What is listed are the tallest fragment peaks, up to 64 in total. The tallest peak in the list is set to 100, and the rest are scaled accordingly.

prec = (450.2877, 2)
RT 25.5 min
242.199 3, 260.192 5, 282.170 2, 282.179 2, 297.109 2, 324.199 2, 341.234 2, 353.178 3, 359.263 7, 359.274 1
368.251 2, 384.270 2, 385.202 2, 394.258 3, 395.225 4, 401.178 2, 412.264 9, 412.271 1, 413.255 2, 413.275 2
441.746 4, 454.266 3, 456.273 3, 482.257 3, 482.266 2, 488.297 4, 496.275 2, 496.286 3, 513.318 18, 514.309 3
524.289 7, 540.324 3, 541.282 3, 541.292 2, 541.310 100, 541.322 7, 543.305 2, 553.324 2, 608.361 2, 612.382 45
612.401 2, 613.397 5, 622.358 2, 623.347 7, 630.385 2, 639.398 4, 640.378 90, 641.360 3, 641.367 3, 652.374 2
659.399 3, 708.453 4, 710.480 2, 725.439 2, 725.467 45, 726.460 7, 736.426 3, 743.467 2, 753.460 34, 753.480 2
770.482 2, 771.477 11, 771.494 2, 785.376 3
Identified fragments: a2 = 242.199; y2 = 260.192; b3-NH3 = 324.199; b3 = 341.234; y3 = 359.263; a4 = 384.270; b4-H2O = 394.258; b4 = 412.264; a5 = 513.318; b5-NH3 = 524.289; b5 = 541.310; y6-H2O = 612.382; b6-H2O = 622.358; b6-NH3 = 623.347; y6 = 630.385; b6 = 640.378; y7-H2O = 725.467; b7-NH3 = 736.426; y7 = 743.467; b7 = 753.460
Peptide: RLAAEVLK
Estimated confidence: 99%
Elemental formula: C40H74N12O11
Calculated mass: 898.5600 Da
Error: +0.9 ppm
Backbone bonds with an ion: 7 of 7
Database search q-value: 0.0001
From protein: Large ribosomal subunit protein eL19 (rpl19e, A0ABY6HUR9)
Residues whose order the peaks leave open: none

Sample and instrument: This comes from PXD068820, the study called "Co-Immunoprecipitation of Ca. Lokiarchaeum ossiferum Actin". Sample species: Candidatus Lokiarchaeum ossiferum. Enzymatic digestion was performed using trypsin. The mass spectrometer used for acquisition was timsTOF HT.